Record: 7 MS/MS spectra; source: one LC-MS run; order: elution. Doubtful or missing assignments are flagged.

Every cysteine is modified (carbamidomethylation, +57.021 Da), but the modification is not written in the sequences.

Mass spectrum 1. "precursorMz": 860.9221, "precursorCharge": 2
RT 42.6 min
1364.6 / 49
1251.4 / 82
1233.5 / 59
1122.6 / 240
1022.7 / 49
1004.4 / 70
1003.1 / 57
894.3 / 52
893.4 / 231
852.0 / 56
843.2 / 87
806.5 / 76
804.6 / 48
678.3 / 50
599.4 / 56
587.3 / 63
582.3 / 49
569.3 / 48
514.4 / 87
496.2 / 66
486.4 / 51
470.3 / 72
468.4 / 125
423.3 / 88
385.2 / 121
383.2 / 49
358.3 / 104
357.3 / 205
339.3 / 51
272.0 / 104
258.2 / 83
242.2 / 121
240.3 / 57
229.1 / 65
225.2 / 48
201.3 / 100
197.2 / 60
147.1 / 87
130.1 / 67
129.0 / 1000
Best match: LKDLETQSQD[-18.0106]GTFEK - low, 40% or LKDLETQSQDGT[-18.0106]FEK - very low, 25% or LKDLETQS[-18.0106]QDGTFEK - very low, 10% or LKDLETQSQDGTFE[-18.0106]K - very low, 10% or another sequence or form - very low, 15%
Measured neutral mass: 1719.830 Da
Ion assignments (best match):
1364.6 / 49 (y12)
1251.4 / 82 (y11)
1233.5 / 59 (y11-18)
1122.6 / 240 (y10)
1022.7 / 49 (unassigned)
1004.4 / 70 (y9-17)
1003.1 / 57 (unassigned)
894.3 / 52 (y8 isotope)
893.4 / 231 (y8)
852.0 / 56 (precursor-18(2+))
843.2 / 87 (unassigned)
806.5 / 76 (y7)
804.6 / 48 (y14(2+))
678.3 / 50 (y6)
599.4 / 56 (b5)
587.3 / 63 (unassigned)
582.3 / 49 (b5-17)
569.3 / 48 (unassigned)
514.4 / 87 (unassigned)
496.2 / 66 (unassigned)
486.4 / 51 (unassigned)
470.3 / 72 (b4)
468.4 / 125 (unassigned)
423.3 / 88 (y3)
385.2 / 121 (unassigned)
383.2 / 49 (unassigned)
358.3 / 104 (unassigned)
357.3 / 205 (b3)
339.3 / 51 (b3-18)
272.0 / 104 (unassigned)
258.2 / 83 (y2-18)
242.2 / 121 (b2)
240.3 / 57 (unassigned)
229.1 / 65 (unassigned)
225.2 / 48 (b2-17)
201.3 / 100 (unassigned)
197.2 / 60 (unassigned)
147.1 / 87 (y1)
130.1 / 67 (unassigned)
129.0 / 1000 (y1-18)

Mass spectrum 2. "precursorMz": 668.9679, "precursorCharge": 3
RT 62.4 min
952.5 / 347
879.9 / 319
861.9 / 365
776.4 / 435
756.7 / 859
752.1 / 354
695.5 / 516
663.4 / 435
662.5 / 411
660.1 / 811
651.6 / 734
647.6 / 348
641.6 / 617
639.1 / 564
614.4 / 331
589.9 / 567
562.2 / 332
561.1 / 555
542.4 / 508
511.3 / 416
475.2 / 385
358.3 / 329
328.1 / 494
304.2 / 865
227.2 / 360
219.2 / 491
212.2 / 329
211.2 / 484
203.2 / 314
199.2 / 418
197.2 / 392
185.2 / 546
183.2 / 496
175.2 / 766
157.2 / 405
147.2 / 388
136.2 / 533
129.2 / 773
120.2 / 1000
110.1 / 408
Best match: ETDM[+15.9949]PLFYSLEDKDER isolated at M+1 - medium, 65% or another sequence or form - very low, 35%
Measured neutral mass: 2003.882 Da (M+1 peak)
Ion assignments:
952.5 / 347 (unassigned)
879.9 / 319 (unassigned)
861.9 / 365 (unassigned)
776.4 / 435 (unassigned)
756.7 / 859 (y12(2+))
752.1 / 354 (unassigned)
695.5 / 516 (unassigned)
663.4 / 435 (unassigned)
662.5 / 411 (y5)
660.1 / 811 (unassigned)
651.6 / 734 (y10(2+))
647.6 / 348 (unassigned)
641.6 / 617 (unassigned)
639.1 / 564 (unassigned)
614.4 / 331 (unassigned)
589.9 / 567 (unassigned)
562.2 / 332 (unassigned)
561.1 / 555 (unassigned)
542.4 / 508 (unassigned)
511.3 / 416 (unassigned)
475.2 / 385 (unassigned)
358.3 / 329 (unassigned)
328.1 / 494 (unassigned)
304.2 / 865 (y2)
227.2 / 360 (unassigned)
219.2 / 491 (unassigned)
212.2 / 329 (unassigned)
211.2 / 484 (unassigned)
203.2 / 314 (a2)
199.2 / 418 (unassigned)
197.2 / 392 (unassigned)
185.2 / 546 (unassigned)
183.2 / 496 (unassigned)
175.2 / 766 (y1)
157.2 / 405 (y1-18)
147.2 / 388 (unassigned)
136.2 / 533 (imm Y)
129.2 / 773 (unassigned)
120.2 / 1000 (imm F)
110.1 / 408 (unassigned)

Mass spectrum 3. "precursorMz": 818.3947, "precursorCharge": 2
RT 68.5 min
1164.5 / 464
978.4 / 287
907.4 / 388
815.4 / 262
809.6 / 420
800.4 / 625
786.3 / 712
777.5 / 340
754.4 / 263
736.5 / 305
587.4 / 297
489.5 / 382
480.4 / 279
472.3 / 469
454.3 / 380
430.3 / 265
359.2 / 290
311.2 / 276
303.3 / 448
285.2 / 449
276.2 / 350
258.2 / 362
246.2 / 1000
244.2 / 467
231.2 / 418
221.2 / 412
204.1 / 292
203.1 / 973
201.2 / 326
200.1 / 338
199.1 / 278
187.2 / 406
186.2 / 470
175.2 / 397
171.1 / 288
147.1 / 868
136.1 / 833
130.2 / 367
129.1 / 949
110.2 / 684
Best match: HM[+15.9949]QW[+31.9898]FEAADLIVK - fairly high, 85% or another sequence or form - very low, 15%
Theoretical neutral mass: 1634.7763 Da; Error: -0.9 ppm; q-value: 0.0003; Measured neutral mass: 1634.775 Da
Ion assignments:
1164.5 / 464 (b9)
978.4 / 287 (b7)
907.4 / 388 (b6)
815.4 / 262 (unassigned)
809.6 / 420 (precursor-18(2+))
800.4 / 625 (unassigned)
786.3 / 712 (unassigned)
777.5 / 340 (unassigned)
754.4 / 263 (unassigned)
736.5 / 305 (unassigned)
587.4 / 297 (y5)
489.5 / 382 (unassigned)
480.4 / 279 (unassigned)
472.3 / 469 (y4)
454.3 / 380 (y4-18 or b6(2+))
430.3 / 265 (unassigned)
359.2 / 290 (y3)
311.2 / 276 (unassigned)
303.3 / 448 (unassigned)
285.2 / 449 (b2)
276.2 / 350 (unassigned)
258.2 / 362 (unassigned)
246.2 / 1000 (y2)
244.2 / 467 (unassigned)
231.2 / 418 (unassigned)
221.2 / 412 (unassigned)
204.1 / 292 (unassigned)
203.1 / 973 (unassigned)
201.2 / 326 (unassigned)
200.1 / 338 (unassigned)
199.1 / 278 (unassigned)
187.2 / 406 (unassigned)
186.2 / 470 (unassigned)
175.2 / 397 (unassigned)
171.1 / 288 (unassigned)
147.1 / 868 (y1)
136.1 / 833 (unassigned)
130.2 / 367 (unassigned)
129.1 / 949 (y1-18)
110.2 / 684 (unassigned)

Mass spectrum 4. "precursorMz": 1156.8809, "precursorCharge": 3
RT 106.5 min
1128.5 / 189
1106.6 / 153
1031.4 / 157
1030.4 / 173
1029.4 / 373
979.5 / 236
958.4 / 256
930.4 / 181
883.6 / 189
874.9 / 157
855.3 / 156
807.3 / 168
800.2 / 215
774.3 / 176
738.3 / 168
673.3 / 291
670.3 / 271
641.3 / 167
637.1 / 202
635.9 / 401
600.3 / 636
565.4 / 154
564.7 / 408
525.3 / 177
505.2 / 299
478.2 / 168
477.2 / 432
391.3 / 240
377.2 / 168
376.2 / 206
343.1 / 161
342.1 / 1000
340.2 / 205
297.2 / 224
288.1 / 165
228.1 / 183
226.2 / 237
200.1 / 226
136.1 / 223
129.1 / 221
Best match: IVGTGCALSAVVAASCALPGAALDNVASACCWM[+15.9949]K isolated at M+1 - low, 55% or another sequence or form - low, 45%
Measured neutral mass: 3467.621 Da (M+1 peak)
Ion assignments:
1128.5 / 189 (b12)
1106.6 / 153 (unassigned)
1031.4 / 157 (unassigned)
1030.4 / 173 (y8 isotope)
1029.4 / 373 (y8)
979.5 / 236 (unassigned)
958.4 / 256 (y7)
930.4 / 181 (b10)
883.6 / 189 (unassigned)
874.9 / 157 (unassigned)
855.3 / 156 (unassigned)
807.3 / 168 (unassigned)
800.2 / 215 (y5)
774.3 / 176 (unassigned)
738.3 / 168 (unassigned)
673.3 / 291 (unassigned)
670.3 / 271 (unassigned)
641.3 / 167 (b7-18)
637.1 / 202 (unassigned)
635.9 / 401 (b14(2+))
600.3 / 636 (b13(2+))
565.4 / 154 (unassigned)
564.7 / 408 (y9(2+))
525.3 / 177 (unassigned)
505.2 / 299 (unassigned)
478.2 / 168 (unassigned)
477.2 / 432 (unassigned)
391.3 / 240 (unassigned)
377.2 / 168 (unassigned)
376.2 / 206 (unassigned)
343.1 / 161 (unassigned)
342.1 / 1000 (unassigned)
340.2 / 205 (unassigned)
297.2 / 224 (unassigned)
288.1 / 165 (unassigned)
228.1 / 183 (unassigned)
226.2 / 237 (unassigned)
200.1 / 226 (unassigned)
136.1 / 223 (unassigned)
129.1 / 221 (y1-18)

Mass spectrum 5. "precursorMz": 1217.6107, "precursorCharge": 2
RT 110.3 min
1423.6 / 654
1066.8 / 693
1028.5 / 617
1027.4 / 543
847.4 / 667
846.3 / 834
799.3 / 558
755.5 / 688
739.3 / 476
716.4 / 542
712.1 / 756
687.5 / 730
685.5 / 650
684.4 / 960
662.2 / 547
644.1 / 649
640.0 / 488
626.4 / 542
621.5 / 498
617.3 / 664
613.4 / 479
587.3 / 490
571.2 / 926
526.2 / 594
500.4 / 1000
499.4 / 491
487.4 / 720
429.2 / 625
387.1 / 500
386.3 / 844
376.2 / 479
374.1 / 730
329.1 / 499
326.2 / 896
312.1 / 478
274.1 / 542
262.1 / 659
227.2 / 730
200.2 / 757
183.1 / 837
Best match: unidentified
Measured neutral mass: 2433.207 Da

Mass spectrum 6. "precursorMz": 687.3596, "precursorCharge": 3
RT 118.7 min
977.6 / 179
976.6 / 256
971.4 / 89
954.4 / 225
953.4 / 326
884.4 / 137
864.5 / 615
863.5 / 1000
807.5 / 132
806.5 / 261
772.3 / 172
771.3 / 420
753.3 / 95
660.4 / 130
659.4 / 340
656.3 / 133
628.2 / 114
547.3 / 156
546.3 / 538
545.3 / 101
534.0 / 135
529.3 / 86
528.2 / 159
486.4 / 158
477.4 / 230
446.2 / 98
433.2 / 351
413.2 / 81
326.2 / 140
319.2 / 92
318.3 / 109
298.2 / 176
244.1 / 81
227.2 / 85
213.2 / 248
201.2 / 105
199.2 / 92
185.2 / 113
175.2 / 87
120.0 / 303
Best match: [+26.0157]-EGISDQDLSLLGFILNSGR - fairly high, 85% or another sequence or form - very low, 15%
Theoretical neutral mass: 2059.0586 Da; Error: -0.8 ppm; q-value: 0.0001; Measured neutral mass: 2059.057 Da
Ion assignments:
977.6 / 179 (y9 isotope)
976.6 / 256 (y9)
971.4 / 89 (b9)
954.4 / 225 (unassigned)
953.4 / 326 (y18(2+) or b9-18)
884.4 / 137 (b8)
864.5 / 615 (y8 isotope)
863.5 / 1000 (y8)
807.5 / 132 (y7 isotope)
806.5 / 261 (y7)
772.3 / 172 (b7 isotope)
771.3 / 420 (b7)
753.3 / 95 (b7-18)
660.4 / 130 (y6 isotope)
659.4 / 340 (y6)
656.3 / 133 (b6)
628.2 / 114 (b12(2+) or a6)
547.3 / 156 (y5 isotope)
546.3 / 538 (y5)
545.3 / 101 (y10(2+))
534.0 / 135 (unassigned)
529.3 / 86 (unassigned)
528.2 / 159 (b5)
486.4 / 158 (b9(2+))
477.4 / 230 (b9-18(2+))
446.2 / 98 (unassigned)
433.2 / 351 (y4)
413.2 / 81 (b4)
326.2 / 140 (b3)
319.2 / 92 (y3)
318.3 / 109 (unassigned)
298.2 / 176 (a3)
244.1 / 81 (unassigned)
227.2 / 85 (unassigned)
213.2 / 248 (b2)
201.2 / 105 (unassigned)
199.2 / 92 (unassigned)
185.2 / 113 (a2)
175.2 / 87 (y1)
120.0 / 303 (imm F)

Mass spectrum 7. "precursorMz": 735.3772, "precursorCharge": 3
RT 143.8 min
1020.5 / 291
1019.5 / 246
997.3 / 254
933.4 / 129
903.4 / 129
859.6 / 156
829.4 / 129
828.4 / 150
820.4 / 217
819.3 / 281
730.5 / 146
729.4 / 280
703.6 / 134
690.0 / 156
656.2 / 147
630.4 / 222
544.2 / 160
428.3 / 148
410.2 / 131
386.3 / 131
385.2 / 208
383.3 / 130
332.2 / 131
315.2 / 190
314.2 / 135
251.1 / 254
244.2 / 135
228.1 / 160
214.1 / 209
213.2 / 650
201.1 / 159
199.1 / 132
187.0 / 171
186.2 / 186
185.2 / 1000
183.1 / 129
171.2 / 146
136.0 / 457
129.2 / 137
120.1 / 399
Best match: IVLGGEALDGFISLGFDDHTK - fairly high, 85% or another sequence or form - very low, 15%
Theoretical neutral mass: 2203.1161 Da; Error: -2.9 ppm; Measured neutral mass: 2203.110 Da
Ion assignments:
1020.5 / 291 (b20-18(2+))
1019.5 / 246 (y9)
997.3 / 254 (unassigned)
933.4 / 129 (unassigned)
903.4 / 129 (unassigned)
859.6 / 156 (unassigned)
829.4 / 129 (unassigned)
828.4 / 150 (unassigned)
820.4 / 217 (unassigned)
819.3 / 281 (y7)
730.5 / 146 (unassigned)
729.4 / 280 (precursor-18(3+))
703.6 / 134 (unassigned)
690.0 / 156 (unassigned)
656.2 / 147 (unassigned)
630.4 / 222 (unassigned)
544.2 / 160 (unassigned)
428.3 / 148 (unassigned)
410.2 / 131 (y7(2+))
386.3 / 131 (unassigned)
385.2 / 208 (y3)
383.3 / 130 (b4)
332.2 / 131 (unassigned)
315.2 / 190 (unassigned)
314.2 / 135 (unassigned)
251.1 / 254 (unassigned)
244.2 / 135 (unassigned)
228.1 / 160 (unassigned)
214.1 / 209 (unassigned)
213.2 / 650 (b2)
201.1 / 159 (unassigned)
199.1 / 132 (unassigned)
187.0 / 171 (unassigned)
186.2 / 186 (unassigned)
185.2 / 1000 (a2)
183.1 / 129 (unassigned)
171.2 / 146 (unassigned)
136.0 / 457 (unassigned)
129.2 / 137 (unassigned)
120.1 / 399 (imm F)

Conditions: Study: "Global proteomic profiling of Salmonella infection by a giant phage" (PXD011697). Cells pelleted, boiled in SDS buffer, separated on 12% SDS-PAGE, each lane cut into six slices, reduced (TCEP), alkylated (iodoacetamide), trypsin digested in gel; HPLC-ESI-MS/MS on Orbitrap Fusion Lumos. Recorded for this sample: organism: Salmonella enterica serovar Typhimurium; material: cells; medium: M9CA medium with glucose. enzyme=trypsin. The instrument in this experiment was Orbitrap Fusion Lumos. Fragment masses are of low resolution, good to about 0.5 m/z.